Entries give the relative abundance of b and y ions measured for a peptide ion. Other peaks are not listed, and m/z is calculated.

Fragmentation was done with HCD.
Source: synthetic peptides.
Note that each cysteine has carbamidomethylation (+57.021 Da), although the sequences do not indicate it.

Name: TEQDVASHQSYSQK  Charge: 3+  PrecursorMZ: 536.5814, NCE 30
147.11 15 "y1"
231.10 64 "b2"
275.17 5 "y2"
359.16 7 "b3"
362.20 11 "y3"
439.21 11 "y7^2+"
482.73 29 "y8^2+"
518.25 56 "y9^2+"
567.78 26 "y10^2+"
612.30 16 "y5"
625.29 64 "y11^2+"
689.32 100 "y12^2+"
740.36 16 "y6"
753.84 24 "y13^2+"
877.42 10 "y7"
964.45 10 "y8"
1035.49 8 "y9"

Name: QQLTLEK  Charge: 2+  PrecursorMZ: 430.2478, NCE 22
147.11 56 "y1"
257.12 11 "b2"
276.16 47 "y2"
302.19 10 "y5^2+"
389.24 71 "y3"
490.29 100 "y4"
603.37 81 "y5"
713.38 4 "b6"

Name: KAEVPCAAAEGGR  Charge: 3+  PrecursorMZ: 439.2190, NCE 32
145.08 1 "y3^2+"
175.12 12 "y1"
200.14 4 "b2"
232.14 3 "y2"
245.12 2 "y5^2+"
263.16 4 "b5^2+"
289.16 57 "y3"
329.18 8 "b3"
343.17 6 "b6^2+"
378.69 2 "b7^2+"
414.21 1 "b8^2+"
418.20 53 "y4"
428.25 66 "b4"
444.70 4 "y9^2+"
489.24 100 "y5"
525.30 15 "b5"
560.28 65 "y6"
631.32 44 "y7"
685.33 23 "b6"
756.37 29 "b7"
791.35 8 "y8"
827.41 8 "b8"
898.45 2 "b9"

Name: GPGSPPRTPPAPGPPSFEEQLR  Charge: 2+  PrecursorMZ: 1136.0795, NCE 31
155.08 14 "b2"
175.12 92 "y1"
288.20 15 "y2"
416.26 45 "y3"
545.30 54 "y4"
649.34 30 "b7"
750.39 78 "b8"
761.39 31 "y14^2+"
987.02 56 "y18^2+"
1015.53 41 "b11"
1059.04 79 "y20^2+"
1102.55 19 "y9"
1112.58 19 "b12"
1169.61 13 "b13"
1256.63 63 "y11"
1521.77 100 "y14"
1622.82 24 "y15"
1726.85 17 "b18"
1855.90 21 "b19"

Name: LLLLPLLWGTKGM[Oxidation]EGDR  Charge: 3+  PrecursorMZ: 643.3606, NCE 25
175.12 2 "y1"
227.18 43 "b2"
340.26 34 "b3"
453.34 9 "b4"
483.72 1 "y9^2+"
576.76 4 "y10^2+"
633.30 3 "y11^2+"
680.27 2 "y6"
689.84 2 "y12^2+"
738.37 100 "y13^2+"
794.91 27 "y14^2+"
851.45 88 "y15^2+"
908.00 9 "y16^2+"
966.43 3 "y9"

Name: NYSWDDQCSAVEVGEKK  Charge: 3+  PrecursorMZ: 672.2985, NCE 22
147.11 1 "y1"
275.21 1 "y2"
278.11 23 "b2"
365.15 4 "b3"
461.27 1 "y4"
473.76 1 "y9^2+"
553.78 1 "y10^2+"
560.34 1 "y5"
617.81 3 "y11^2+"
675.32 4 "y12^2+"
689.38 1 "y6"
732.84 14 "y13^2+"
788.45 1 "y7"
825.88 28 "y14^2+"
869.39 100 "y15^2+"
946.52 1 "y9"
950.92 3 "y16^2+"
1106.55 1 "y10"

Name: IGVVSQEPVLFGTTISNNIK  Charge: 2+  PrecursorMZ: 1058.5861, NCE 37
147.11 14 "y1"
171.11 54 "b2"
260.20 10 "y2"
270.18 100 "b3"
369.25 14 "b4"
374.24 16 "y3"
488.28 17 "y4"
575.31 63 "y5"
688.40 30 "y6"
789.45 24 "y7"
890.49 13 "y8"
947.52 51 "y9"
1094.58 32 "y10"
1207.67 23 "y11"
1403.79 35 "y13"

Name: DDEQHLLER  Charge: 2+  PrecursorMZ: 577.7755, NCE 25
175.12 32 "y1"
231.06 24 "b2"
304.16 27 "y2"
334.20 17 "y5^2+"
360.10 25 "b3"
398.23 23 "y6^2+"
417.25 57 "y3"
462.75 65 "y7^2+"
488.16 11 "b4"
520.26 74 "y8^2+"
530.33 65 "y4"
625.22 36 "b5"
667.39 100 "y5"
738.31 33 "b6"
795.45 25 "y6"
851.39 15 "b7"
924.49 9 "y7"
980.43 18 "b8"

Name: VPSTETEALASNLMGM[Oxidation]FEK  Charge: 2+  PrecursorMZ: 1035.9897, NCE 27
147.11 39 "y1"
197.13 25 "b2"
423.22 36 "y3"
514.25 32 "b5"
627.28 51 "y5"
744.34 46 "b7"
758.32 30 "y6"
815.38 41 "b8"
928.46 57 "b9"
985.45 29 "y8"
986.46 47 "y18^2+"
999.50 30 "b10"
1072.48 74 "y9"
1143.52 100 "y10"
1256.60 35 "y11"
1313.66 22 "b13"
1327.64 30 "y12"
1557.73 23 "y14"